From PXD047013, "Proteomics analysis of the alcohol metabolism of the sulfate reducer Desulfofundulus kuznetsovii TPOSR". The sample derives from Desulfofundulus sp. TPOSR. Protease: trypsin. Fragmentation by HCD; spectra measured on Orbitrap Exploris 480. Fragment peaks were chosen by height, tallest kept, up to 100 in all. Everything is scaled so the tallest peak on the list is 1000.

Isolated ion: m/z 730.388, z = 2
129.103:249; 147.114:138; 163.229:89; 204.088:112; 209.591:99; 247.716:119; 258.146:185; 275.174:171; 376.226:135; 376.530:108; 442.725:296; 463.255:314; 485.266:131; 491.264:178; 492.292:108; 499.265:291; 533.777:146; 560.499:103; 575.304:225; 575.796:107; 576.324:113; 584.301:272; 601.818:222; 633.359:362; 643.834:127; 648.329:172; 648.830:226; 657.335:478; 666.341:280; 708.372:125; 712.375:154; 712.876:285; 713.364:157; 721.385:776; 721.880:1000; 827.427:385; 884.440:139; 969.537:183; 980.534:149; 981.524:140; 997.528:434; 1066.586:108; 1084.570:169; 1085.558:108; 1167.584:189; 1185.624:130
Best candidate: YLREQHGLSTQK (0.99)
Mods: none
Matched intensity: 68%
Bonds covered: 6 of 11
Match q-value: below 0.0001
Precursor neutral mass: 1458.761 Da
Stretches of unproven order: Y1-H6
Peak identities:
m/z 129.10: y1-H2O
m/z 147.11: y1
m/z 258.15: y2-NH3
m/z 275.17: y2
m/z 376.23: y3
m/z 442.73: b7(2+)
m/z 463.26: y4
m/z 499.27: b8(2+)
m/z 533.78: b9-H2O(2+)
m/z 576.32: y5
m/z 584.30: b10-H2O(2+)
m/z 633.36: y6
m/z 648.33: b11-H2O(2+)
m/z 648.83: b11-NH3(2+)
m/z 657.34: b11(2+)
m/z 721.39: p-H2O(2+)
m/z 721.88: p-NH3(2+)
m/z 827.43: b6
m/z 884.44: b7
m/z 969.54: a8
m/z 997.53: b8
m/z 1084.57: b9
m/z 1167.58: b10-H2O
m/z 1185.62: b10